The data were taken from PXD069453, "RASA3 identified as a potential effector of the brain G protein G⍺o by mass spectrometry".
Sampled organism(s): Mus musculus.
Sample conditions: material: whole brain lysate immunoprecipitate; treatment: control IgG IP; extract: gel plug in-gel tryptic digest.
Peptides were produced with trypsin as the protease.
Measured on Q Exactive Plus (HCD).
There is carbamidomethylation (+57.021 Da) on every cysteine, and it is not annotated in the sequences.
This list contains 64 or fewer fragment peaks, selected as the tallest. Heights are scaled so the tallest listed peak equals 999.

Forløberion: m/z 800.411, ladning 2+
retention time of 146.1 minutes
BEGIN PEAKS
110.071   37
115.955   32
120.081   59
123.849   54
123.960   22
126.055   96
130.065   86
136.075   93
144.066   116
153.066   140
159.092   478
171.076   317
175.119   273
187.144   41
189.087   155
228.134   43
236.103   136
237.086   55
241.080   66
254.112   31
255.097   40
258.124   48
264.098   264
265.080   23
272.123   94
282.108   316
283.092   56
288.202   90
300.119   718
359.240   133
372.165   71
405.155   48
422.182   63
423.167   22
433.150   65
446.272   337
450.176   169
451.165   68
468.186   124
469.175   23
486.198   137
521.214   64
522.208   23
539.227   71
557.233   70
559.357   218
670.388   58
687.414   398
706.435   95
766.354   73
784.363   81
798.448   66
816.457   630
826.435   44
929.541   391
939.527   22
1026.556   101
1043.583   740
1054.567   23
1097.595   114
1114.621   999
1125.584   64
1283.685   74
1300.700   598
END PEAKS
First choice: (+42.01)-EQWANLEQLSAIR
Est. probability: 75%
Ion assignments: 144.066: a1, 159.092: imm(W), 175.119: y1, 228.134: internal NL, 258.124: internal WA, 272.123: a2, 282.108: b2-H2O, 283.092: b2-NH3, 288.202: y2, 300.119: b2, 359.240: y3, 372.165: internal WAN, 446.272: y4, 468.186: b3-H2O, 469.175: b3-NH3, 486.198: b3, 539.227: b4-H2O, 557.233: b4, 559.357: y5, 670.388: y6-NH3, 687.414: y6, 766.354: b6-H2O, 784.363: b6, 798.448: y7-H2O, 816.457: y7, 929.541: y8, 1026.556: y9-NH3, 1043.583: y9, 1097.595: y10-NH3, 1114.621: y10, 1283.685: y11-NH3, 1300.700: y11